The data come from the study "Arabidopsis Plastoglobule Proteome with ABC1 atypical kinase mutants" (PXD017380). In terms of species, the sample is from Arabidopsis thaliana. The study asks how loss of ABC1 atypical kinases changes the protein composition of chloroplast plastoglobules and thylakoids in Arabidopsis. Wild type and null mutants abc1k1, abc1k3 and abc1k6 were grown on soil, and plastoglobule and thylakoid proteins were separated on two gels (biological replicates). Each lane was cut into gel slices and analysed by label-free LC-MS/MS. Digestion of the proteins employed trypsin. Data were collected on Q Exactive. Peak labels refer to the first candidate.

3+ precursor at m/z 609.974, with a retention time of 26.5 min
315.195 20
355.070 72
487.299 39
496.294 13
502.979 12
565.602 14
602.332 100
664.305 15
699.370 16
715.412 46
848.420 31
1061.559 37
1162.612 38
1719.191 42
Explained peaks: 487.30 = y4, 602.33 = y5, 715.41 = y6, 1061.56 = y10, 1162.61 = y11
Top hit: QAMTPHTSGTTIDAQLR 90%
Modifications: none; Intensity explained: 52%; Residues whose order the peaks leave open: Q1-H6, S8-T11, A14-R17